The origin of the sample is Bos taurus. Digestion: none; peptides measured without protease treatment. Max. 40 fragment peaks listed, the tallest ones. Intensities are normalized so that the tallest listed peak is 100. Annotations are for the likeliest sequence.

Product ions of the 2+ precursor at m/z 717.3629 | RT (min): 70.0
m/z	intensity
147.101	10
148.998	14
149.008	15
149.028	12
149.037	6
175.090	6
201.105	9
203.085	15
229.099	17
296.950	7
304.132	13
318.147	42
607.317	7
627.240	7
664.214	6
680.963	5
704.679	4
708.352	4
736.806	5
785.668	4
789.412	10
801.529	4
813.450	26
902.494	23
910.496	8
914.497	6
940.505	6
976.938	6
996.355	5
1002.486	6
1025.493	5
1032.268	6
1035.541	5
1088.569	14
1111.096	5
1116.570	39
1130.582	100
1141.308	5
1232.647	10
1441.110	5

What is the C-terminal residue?
Alanine (A).

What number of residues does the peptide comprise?
Its length is 13 residues.

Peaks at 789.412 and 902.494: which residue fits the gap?
The spacing comes out at 113.082. That corresponds to leucine or isoleucine (L/I), residue mass 113.084.

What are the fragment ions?
318.147 y3 +PMA; 789.412 y7; 902.494 y8 +L; 1130.582 y10 +PM; 203.085 b2 +MA; 304.132 b3 +T; 1116.570 b10; 607.317 b11^2 +P; 175.090 a2; 1088.569 a10; 708.352 parent-H2O^2; 201.105 internal PM-CO; 229.099 internal PM

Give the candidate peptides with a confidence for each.
MATPMLMRALPMA (99%)